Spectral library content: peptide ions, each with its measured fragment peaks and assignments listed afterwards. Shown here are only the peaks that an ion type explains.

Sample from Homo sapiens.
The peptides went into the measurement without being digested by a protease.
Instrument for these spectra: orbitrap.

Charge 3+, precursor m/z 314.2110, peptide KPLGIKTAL
132.102	768	y1
209.129	544	b2-NH3
226.155	942	b2
268.166	754	internal PLG
283.177	313	internal KTA-H2O
301.188	148	internal KTA
321.229	371	b3-H2O
339.240	314	b3
379.233	152	b4-NH3
381.250	377	internal PLGI
396.261	999	b4
432.282	671	y4
481.350	197	a5
509.345	841	b5
637.446	370	b6
Probability: 0.99

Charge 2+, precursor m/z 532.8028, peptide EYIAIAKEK
129.103	999	y1-H2O
136.076	507	imm. Y
157.134	152	internal IA-CO
185.129	159	internal IA
200.140	326	internal AK
258.146	130	y2-H2O
265.119	827	a2
275.104	108	b2-H2O
276.156	173	y2
293.114	283	b2
329.182	70	internal AKE
388.188	182	b3-H2O
404.252	183	y3
442.268	78	internal IAKE
475.289	381	y4
588.373	277	y5
659.411	694	y6
772.496	280	y7
Probability: 0.99

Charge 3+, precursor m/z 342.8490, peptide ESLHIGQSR
158.093	145	y1-NH3
175.120	293	y1
223.156	483	internal LH-CO
245.125	118	y2-NH3
251.151	450	internal LH
262.152	424	y2
320.173	134	internal SLH-H2O
338.183	202	internal SLH
373.184	247	y3-NH3
390.210	157	y3
430.206	626	y4-NH3
447.232	988	y4
449.215	480	b4-H2O
543.290	386	y5-NH3
560.317	999	y5
619.322	66	b6-H2O
680.351	359	y6-NH3
697.377	750	y6
Probability: 0.99

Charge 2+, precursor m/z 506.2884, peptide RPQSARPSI
132.102	45	y1
316.188	45	y3
340.186	30	b6-NH3++
440.742	46	b8++
497.282	57	precursor-H2O++
497.776	174	precursor-NH3++
540.290	38	b5
630.358	34	y6
637.341	21	internal PQSARP
679.365	149	b6-NH3
696.390	100	b6
758.417	45	y7
855.470	211	y8
863.457	54	b8-NH3
1011.569	999	precursor
Probability: 0.99